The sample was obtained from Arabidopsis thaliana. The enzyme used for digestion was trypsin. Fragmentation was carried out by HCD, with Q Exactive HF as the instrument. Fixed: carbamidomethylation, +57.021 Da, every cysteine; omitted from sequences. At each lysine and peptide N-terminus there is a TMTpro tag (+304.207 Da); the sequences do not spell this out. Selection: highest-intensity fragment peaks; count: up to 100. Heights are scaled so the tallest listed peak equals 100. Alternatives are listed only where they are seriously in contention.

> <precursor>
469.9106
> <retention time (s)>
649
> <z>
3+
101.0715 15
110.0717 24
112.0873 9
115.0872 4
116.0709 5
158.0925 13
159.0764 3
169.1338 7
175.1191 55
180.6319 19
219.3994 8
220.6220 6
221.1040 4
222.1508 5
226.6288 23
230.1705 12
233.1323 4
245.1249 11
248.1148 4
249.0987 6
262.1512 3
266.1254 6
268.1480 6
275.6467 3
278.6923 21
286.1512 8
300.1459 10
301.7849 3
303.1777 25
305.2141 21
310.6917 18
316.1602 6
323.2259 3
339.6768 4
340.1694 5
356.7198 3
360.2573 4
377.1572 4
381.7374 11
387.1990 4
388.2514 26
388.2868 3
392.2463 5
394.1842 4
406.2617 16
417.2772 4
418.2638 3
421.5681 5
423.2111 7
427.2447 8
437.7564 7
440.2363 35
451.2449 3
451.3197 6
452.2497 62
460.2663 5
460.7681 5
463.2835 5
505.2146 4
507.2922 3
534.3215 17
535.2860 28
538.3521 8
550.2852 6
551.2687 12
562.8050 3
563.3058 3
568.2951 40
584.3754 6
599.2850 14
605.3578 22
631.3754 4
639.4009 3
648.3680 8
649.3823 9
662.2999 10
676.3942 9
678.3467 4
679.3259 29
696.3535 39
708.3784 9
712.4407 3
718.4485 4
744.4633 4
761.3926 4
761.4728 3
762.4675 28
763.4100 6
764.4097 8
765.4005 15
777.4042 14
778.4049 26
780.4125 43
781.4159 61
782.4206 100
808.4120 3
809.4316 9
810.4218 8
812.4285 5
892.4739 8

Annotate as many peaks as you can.
mz,ion
101.0715,immonium Q
110.0717,immonium H
112.0873,immonium R-NH3
158.0925,y1-NH3
175.1191,y1
220.6220,y3 2+
286.1512,y2-NH3
303.1777,y2
305.2141,intact tag
340.1694,y5-NH3 2+
394.1842,int QQH
423.2111,y3-NH3
440.2363,y3
452.2497,b1
535.2860,b2-CH4SO
550.2852,y4-H2O
551.2687,y4-NH3
568.2951,y4
599.2850,b2
648.3680,b3-CH4SO
679.3259,y5-NH3
696.3535,y5
809.4316,y6
892.4739,y7-CH4SO

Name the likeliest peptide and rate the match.
M(+15.99)M(+15.99)IQQHQR
Probability: 99%

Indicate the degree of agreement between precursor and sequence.
Calculated m/z 469.9101 implies an error of +1.2 ppm.

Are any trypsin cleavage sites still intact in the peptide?
No site was missed.